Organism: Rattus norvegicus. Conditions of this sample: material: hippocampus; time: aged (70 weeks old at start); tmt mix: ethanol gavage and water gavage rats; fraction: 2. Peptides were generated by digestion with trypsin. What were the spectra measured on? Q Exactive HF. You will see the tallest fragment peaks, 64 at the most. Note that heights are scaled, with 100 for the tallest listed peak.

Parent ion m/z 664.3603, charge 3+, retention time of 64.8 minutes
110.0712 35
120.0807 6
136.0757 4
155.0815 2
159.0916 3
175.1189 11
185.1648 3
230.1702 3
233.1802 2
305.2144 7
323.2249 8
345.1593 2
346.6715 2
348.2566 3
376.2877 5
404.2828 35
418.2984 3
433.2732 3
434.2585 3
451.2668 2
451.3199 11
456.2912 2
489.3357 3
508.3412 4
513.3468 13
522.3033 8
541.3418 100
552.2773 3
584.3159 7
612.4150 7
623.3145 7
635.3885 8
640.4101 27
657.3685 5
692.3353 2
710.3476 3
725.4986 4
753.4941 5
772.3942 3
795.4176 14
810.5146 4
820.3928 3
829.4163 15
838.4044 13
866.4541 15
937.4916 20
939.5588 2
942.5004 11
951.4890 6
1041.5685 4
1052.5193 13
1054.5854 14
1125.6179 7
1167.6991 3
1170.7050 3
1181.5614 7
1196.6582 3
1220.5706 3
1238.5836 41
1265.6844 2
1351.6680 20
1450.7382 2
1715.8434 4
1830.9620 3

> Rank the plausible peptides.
{"(tmtpro)-VHVIGEDAAC(cam)IAYIR": "99%"}

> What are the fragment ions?
110.0712 -> Imm-H; 136.0757 -> Imm-Y; 175.1189 -> y(1); 305.2144 -> whole tag; 345.1593 -> internal-AC(cam)I; 376.2877 -> a(1); 404.2828 -> b(1); 451.2668 -> y(3); 513.3468 -> a(2); 522.3033 -> y(4); 541.3418 -> b(2); 612.4150 -> a(3); 635.3885 -> y(5); 640.4101 -> b(3); 725.4986 -> a(4); 753.4941 -> b(4); 795.4176 -> y(6); 810.5146 -> b(5); 866.4541 -> y(7); 937.4916 -> y(8); 939.5588 -> b(6); 1052.5193 -> y(9); 1054.5854 -> b(7); 1125.6179 -> b(8); 1181.5614 -> y(10); 1196.6582 -> b(9); 1220.5706 -> y(11)-18; 1238.5836 -> y(11); 1351.6680 -> y(12); 1450.7382 -> y(13)